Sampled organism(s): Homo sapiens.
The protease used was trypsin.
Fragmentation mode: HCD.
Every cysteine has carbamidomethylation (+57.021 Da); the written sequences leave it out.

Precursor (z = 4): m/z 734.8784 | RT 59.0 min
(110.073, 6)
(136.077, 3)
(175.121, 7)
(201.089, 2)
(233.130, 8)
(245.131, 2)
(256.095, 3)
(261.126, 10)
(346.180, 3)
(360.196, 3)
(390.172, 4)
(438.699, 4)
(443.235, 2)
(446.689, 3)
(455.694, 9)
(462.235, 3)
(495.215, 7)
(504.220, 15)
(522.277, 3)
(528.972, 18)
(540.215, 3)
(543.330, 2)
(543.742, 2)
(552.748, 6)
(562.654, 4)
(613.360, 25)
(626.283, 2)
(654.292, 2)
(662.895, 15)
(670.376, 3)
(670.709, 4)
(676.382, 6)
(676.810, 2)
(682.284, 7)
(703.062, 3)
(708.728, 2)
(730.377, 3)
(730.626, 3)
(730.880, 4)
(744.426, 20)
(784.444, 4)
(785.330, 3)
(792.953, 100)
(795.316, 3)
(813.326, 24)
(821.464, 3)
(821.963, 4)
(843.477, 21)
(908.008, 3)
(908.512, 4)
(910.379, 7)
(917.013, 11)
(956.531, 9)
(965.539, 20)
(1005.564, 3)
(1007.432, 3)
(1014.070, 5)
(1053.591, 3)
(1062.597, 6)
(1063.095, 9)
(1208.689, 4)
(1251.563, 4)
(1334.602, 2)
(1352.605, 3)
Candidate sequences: {"GSEAEAHMPPPFTPYVPRILNGLASER": "90%"}
Mods: none | Calculated monoisotopic mass: 2935.4651 Da | Matched intensity: 93% | From protein: Mechanosensitive cation channel TMEM63A (TMEM63A, O94886) | Taxon: Homo sapiens | Order taken from the database: G1-H7, P17-L23, A24-E26
Peak assignments: 175.121 is y1+ | 462.235 is y4+ | 613.360 is y11++ | 662.895 is y12++ | 744.426 is y13++ | 792.953 is y14++ | 528.972 is y14+++ | 843.477 is y15++ | 562.654 is y15+++ | 917.013 is y16++ | 965.539 is y17++ | 1014.070 is y18++ | 676.382 is y18+++ | 1062.597 is y19++ | 708.728 is y19+++ | 682.284 is b7+ | 813.326 is b8+ | 910.379 is b9+ | 455.694 is b9++ | 1007.432 is b10+ | 504.220 is b10++ | 552.748 is b11++ | 1251.563 is b12+ | 626.283 is b12++ | 1352.605 is b13+ | 676.810 is b13++ | 1208.689 is y11-NH3+ | 784.444 is y14-NH3++ | 908.008 is y16-H2O++ | 956.531 is y17-H2O++ | 1053.591 is y19-H2O++ | 256.095 is b3-H2O+ | 795.316 is b8-H2O+ | 446.689 is b9-H2O++ | 495.215 is b10-H2O++ | 543.742 is b11-H2O++ | 1334.602 is b13-H2O+ | 654.292 is a7+ | 785.330 is a8+ | 730.377 is prec-H2O++++ | 730.626 is prec-NH3++++ | 201.089 is int(EA) | 233.130 is int(PY-CO) | 245.131 is int(PF) | 261.126 is int(PY) | 346.180 is int(PFT) | 360.196 is int(PYV) | 443.235 is int(PPFT) | 110.073 is imm(H) | 136.077 is imm(Y) | 730.880 is prec-NH3++++ M+1 | 908.512 is y16-H2O++ M+1 | 1063.095 is y19++ M+1